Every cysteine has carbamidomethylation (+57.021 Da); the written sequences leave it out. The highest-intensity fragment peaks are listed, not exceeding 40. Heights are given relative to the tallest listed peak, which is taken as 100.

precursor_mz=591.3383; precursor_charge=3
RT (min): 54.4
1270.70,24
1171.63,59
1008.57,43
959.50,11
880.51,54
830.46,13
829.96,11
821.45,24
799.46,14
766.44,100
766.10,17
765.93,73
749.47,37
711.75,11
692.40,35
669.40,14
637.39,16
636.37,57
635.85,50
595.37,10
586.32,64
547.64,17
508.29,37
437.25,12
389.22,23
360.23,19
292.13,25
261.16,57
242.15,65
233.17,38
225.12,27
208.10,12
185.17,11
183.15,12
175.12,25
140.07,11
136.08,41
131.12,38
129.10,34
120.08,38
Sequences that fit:
1. IQFLVYQMLKGLRY [high]
PTMs: none | Chemical formula: C85H134N20O19S | Theoretical neutral mass: 1770.9855 Da | Bonds covered: 9 of 13 | From protein: Mitogen-activated protein kinase 12 (MAPK12, P53778) | Protein's organism: Homo sapiens | Residues whose order the peaks leave open: L9-K10, G11-Y14
Assignments:
F immonium: 120.08
Y immonium: 136.08
b2-NH3: 225.12
int(FL-CO): 233.17
b2: 242.15
int(FL): 261.16
int(YQ): 292.13
int(FLV): 360.23
b3: 389.22
y4: 508.29
y9^2+: 586.32
y10^2+: 635.85
y11^2+: 692.40
y6: 749.47
y12^2+: 765.93
y12^2+ 13C: 766.44
y13-NH3^2+: 821.45
y13^2+: 829.96
y13^2+ 13C: 830.46
y7: 880.51
y8: 1008.57
y9: 1171.63
y10: 1270.70

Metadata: The sample under study is from Homo sapiens. The spectra were recorded with HCD fragmentation.